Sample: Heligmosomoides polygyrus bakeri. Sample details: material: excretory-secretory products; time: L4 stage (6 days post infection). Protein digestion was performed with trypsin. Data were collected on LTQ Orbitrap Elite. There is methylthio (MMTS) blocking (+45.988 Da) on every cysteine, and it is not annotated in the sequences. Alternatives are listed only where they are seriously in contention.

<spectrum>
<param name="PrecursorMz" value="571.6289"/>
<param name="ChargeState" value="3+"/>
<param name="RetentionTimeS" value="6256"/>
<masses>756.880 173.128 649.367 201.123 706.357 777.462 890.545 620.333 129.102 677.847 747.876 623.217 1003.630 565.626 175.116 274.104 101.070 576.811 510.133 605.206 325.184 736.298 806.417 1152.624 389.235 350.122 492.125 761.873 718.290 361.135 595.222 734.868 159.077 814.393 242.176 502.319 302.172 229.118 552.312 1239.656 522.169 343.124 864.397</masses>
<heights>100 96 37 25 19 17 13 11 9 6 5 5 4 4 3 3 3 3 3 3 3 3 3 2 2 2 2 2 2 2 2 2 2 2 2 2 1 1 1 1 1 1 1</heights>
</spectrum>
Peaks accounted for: 175.12 y1; 552.31 y4; 649.37 y5; 325.18 y5++; 777.46 y6; 389.24 y6++; 890.55 y7; 1003.63 y8; 502.32 y8++; 1152.62 y9; 1239.66 y10; 620.33 y10++; 677.85 y11++; 706.36 y12++; 756.88 y13++; 806.42 y14++; 201.12 b2; 302.17 b3; 747.88 y13-H2O++; 173.13 a2; 565.63 precursor-H2O+++; 159.08 int(TG); 274.10 int(TGD); 350.12 int(SCL); 361.14 int(TGDS)
Sequences that fit:
1) TVTGDSCLLKPYLTR 99%
Modified residues: only the fixed ones | Formula: C74H125N19O23S2 | Precursor error: +0.7 ppm | Intensity explained: 89% | Protein's organism: Heligmosomoides polygyrus | Peptide ends: one end was not made by the enzyme